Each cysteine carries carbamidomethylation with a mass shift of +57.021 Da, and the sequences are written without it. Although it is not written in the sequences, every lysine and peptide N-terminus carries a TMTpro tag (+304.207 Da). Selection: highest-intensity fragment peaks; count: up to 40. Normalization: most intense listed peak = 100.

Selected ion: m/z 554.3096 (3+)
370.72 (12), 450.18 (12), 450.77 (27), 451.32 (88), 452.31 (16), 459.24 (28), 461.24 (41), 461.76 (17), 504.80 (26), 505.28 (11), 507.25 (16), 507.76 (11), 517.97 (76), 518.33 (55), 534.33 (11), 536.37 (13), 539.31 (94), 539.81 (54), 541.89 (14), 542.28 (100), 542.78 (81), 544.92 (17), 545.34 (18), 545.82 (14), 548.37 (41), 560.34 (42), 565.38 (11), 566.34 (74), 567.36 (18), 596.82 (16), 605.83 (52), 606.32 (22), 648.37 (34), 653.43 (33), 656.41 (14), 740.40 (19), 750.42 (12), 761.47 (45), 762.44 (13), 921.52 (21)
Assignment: ETILCSSDK [near certain, 99%]
PTMs: only the fixed ones | Mass error: +4.3 ppm | Explained intensity: 48% | Cleavages seen: 6 of 8 | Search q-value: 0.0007
What each peak is:
m/z 451.32: y1
m/z 566.34: y2
m/z 653.43: y3
m/z 740.40: y4
m/z 370.72: y4++
m/z 450.77: y5++
m/z 507.76: y6++
m/z 648.37: b3
m/z 761.47: b4
m/z 921.52: b5
m/z 461.24: b5++
m/z 504.80: b6++
m/z 605.83: b8++
m/z 539.31: b7-H2O++
m/z 596.82: b8-H2O++
m/z 452.31: y1 isotope
m/z 567.36: y2 isotope
m/z 762.44: b4 isotope

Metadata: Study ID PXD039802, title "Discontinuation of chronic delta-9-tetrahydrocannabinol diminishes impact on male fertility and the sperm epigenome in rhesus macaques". Material from Macaca mulatta was analysed. Sample details: run type: fraction series; material: seminal fluid; mixed conditions: pre-THC, moderate THC, heavy THC and post-discontinuation samples plus pooled reference. The proteins underwent trypsin digestion. Data were collected on Orbitrap Fusion. Fragment masses are of low resolution, good to about 0.5 m/z.